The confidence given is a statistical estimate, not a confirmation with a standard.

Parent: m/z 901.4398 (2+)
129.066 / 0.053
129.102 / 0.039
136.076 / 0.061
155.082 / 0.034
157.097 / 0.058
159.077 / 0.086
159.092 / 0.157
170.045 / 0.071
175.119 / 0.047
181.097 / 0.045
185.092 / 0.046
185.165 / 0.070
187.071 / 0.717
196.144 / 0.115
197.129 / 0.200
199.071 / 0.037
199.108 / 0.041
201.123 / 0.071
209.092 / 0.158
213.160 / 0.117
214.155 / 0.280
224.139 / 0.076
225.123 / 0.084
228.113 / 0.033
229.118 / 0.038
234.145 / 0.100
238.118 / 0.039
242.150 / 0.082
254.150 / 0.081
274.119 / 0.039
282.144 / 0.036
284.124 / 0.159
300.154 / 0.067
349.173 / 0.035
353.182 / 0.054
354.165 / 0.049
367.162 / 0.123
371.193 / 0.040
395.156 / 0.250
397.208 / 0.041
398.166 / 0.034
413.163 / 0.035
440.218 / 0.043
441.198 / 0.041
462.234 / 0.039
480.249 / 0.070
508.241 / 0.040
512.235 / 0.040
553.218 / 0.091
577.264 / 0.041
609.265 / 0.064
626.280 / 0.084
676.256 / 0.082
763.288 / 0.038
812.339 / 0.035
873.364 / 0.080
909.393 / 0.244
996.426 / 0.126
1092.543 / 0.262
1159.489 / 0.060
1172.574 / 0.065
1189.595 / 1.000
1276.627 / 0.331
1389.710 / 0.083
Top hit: EPGEISPPSSNLNTGFR
ID confidence: probable, 90%
Mods: none
Molecular formula: C77H120N22O28
Error: +0.4 ppm
Backbone bonds with an ion: 6 of 16
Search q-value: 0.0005
Measured neutral mass: 1800.865 Da
Order not fixed by the main ion series: E1-G3, P8-F16
Peak labels:
| m/z | ion |
|---|---|
| 175.12 | y1 |
| 199.11 | a2 |
| 209.09 | b2-H2O |
| 282.14 | internal SPP |
| 284.12 | b3 |
| 300.15 | internal GEI |
| 395.16 | b4-H2O |
| 397.21 | internal PGEI |
| 413.16 | b4 |
| 508.24 | b5-H2O |
| 1092.54 | y10 |
| 1172.57 | y11-NH3 |
| 1189.60 | y11 |
| 1276.63 | y12 |
| 1389.71 | y13 |

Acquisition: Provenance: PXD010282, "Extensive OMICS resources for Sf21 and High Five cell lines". Organisms in this study: Spodoptera frugiperda and Trichoplusia ni. Experimental condition: strain: Sf21; material: cells; extract: tryptic peptides, high pH reversed-phase prefractionated; method: MaxQuant Andromeda peak list, HCD FTMS. Proteins were digested with trypsin. Fragments with a clear isotope pattern were recalculated as singly charged ions.